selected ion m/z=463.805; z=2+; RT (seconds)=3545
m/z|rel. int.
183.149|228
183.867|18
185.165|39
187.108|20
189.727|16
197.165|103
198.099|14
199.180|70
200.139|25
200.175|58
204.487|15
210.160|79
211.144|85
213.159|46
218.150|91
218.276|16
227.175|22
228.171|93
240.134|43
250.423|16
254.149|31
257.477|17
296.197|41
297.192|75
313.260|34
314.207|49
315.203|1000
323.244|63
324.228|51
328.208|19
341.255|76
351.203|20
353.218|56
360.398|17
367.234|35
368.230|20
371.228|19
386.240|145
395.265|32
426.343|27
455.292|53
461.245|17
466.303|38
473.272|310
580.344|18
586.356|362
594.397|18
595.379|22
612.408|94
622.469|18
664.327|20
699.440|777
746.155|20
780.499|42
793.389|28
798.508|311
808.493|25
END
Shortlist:
1) KVIISAPAK [very strong, 99%]
Share of listed intensity explained: 82% | Backbone bonds with an ion: 8 of 8 | From protein: Glyceraldehyde-3-phosphate dehydrogenase (gapA, Q8KCE2) | Protein positions: 117-125 | Order taken from the database: none
Peaks accounted for: internal VI-CO 185.17 | internal II-CO 199.18 | y2-H2O 200.14 | a2 200.18 | b2-H2O 210.16 | b2-NH3 211.14 | internal VI 213.16 | y2 218.15 | internal II 227.18 | b2 228.17 | internal APA 240.13 | internal IIS-H2O 296.20 | y3-H2O 297.19 | a3 313.26 | internal IIS 314.21 | y3 315.20 | b3-H2O 323.24 | b3-NH3 324.23 | b3 341.26 | y4-H2O 368.23 | y4 386.24 | precursor-NH3 2+ 455.29 | y5 473.27 | y6 586.36 | b6-H2O 594.40 | b6-NH3 595.38 | b6 612.41 | y7 699.44 | b8 780.50 | y8 798.51

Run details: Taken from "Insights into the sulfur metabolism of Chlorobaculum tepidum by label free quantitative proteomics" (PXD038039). The sample is from Chlorobaculum tepidum TLS. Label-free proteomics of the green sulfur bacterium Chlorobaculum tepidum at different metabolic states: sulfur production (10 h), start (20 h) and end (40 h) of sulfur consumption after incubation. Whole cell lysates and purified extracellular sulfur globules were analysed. Sample conditions: material: whole cell lysate; time: 20 hours post incubation. Digestion was done with trypsin. Fragmentation by HCD.